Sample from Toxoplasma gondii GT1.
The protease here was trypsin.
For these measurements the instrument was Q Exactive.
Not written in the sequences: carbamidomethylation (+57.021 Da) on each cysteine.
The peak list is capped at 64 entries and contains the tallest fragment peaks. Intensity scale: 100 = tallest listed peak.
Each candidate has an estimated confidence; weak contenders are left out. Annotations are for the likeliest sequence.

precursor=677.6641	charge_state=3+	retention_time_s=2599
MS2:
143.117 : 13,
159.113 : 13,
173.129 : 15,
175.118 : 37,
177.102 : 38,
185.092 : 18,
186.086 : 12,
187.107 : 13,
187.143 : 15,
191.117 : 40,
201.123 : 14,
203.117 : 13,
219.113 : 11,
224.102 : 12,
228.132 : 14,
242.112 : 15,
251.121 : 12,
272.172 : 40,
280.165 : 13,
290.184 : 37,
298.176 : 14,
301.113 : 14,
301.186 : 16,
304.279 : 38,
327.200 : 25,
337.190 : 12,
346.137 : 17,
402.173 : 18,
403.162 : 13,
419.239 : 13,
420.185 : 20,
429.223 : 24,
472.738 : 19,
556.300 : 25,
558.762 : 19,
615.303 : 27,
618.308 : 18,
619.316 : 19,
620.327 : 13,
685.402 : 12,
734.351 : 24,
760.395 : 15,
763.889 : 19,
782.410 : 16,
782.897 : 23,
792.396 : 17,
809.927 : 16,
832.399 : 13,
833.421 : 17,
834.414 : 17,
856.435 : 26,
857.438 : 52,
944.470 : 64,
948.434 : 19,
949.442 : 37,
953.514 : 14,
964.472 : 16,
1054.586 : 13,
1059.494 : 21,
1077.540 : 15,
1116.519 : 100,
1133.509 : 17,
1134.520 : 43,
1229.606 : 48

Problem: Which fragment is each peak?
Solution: y_10 = 1116.519, y_8 = 944.470, y_7 = 857.438, y_11 = 1229.606, y_2 = 272.172, y_1 = 175.118, y_11²⁺ = 615.303, y_4 = 556.300, y_7²⁺ = 429.223, y_9 = 1059.494, y_8²⁺ = 472.738, y_10²⁺ = 558.762, y_14²⁺ = 763.889, y_15²⁺ = 792.396, internal GPS = 242.112, y_6 = 760.395, b_4 = 301.113, internal PSL = 298.176, y_3 = 419.239, internal PSL-H2O = 280.165, internal GPS-H2O = 224.102

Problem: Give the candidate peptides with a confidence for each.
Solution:
* GADGFGPSLLGDSPGFHFPR [99%]

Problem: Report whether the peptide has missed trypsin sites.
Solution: Zero.

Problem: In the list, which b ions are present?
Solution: b4.

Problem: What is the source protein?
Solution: Dense granule protein GRA9 (TGGT1_251540, A0A125YWK4), residues 103 to 122.

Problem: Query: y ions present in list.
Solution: y1, y2, y3, y4, y6, y7, y8, y9, y10, y11, y14 and y15.